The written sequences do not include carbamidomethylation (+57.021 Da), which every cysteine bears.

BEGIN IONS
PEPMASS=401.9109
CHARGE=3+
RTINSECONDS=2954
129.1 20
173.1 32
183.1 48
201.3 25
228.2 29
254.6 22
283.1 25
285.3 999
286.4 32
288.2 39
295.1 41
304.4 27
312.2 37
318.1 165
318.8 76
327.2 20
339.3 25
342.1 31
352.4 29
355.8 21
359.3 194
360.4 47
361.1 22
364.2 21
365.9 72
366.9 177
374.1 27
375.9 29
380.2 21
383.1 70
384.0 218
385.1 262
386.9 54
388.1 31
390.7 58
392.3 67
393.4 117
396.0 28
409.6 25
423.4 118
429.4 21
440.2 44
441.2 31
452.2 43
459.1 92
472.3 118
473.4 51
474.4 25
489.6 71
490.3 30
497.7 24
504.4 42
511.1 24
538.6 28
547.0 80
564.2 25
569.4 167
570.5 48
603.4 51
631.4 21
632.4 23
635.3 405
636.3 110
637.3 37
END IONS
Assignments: 285.3 y(5)++, 288.2 y(2)+, 318.1 b(5)++, 359.3 y(3)+, 360.4 y(3)+ isotope, 366.9 b(6)++, 423.4 b(7)++, 459.1 b(8)++, 472.3 y(4)+, 473.4 y(4)+ isotope, 569.4 y(5)+, 570.5 y(5)+ isotope, 635.3 b(5)+, 636.3 b(5)+ isotope
Best hit: YRPFAPIALR
How sure: 0.95
Modifications: none; Elemental formula: C58H90N16O12; Calculated mass: 1202.6924 Da; Precursor error: +15.3 ppm; Cleavages seen: 4 of 9; Measured neutral mass: 1202.711 Da; Order not fixed by the main ion series: Y1-A5, L9-R10

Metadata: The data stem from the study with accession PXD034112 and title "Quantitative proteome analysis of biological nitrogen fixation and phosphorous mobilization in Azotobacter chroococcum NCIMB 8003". Sample conditions: organism: Azotobacter chroococcum; strain: NCIMB 8003; material: cells. The proteins had been digested by trypsin. Run on Orbitrap Fusion, fragmented with CID. Low-resolution MS/MS; allow 0.5 m/z on fragment masses.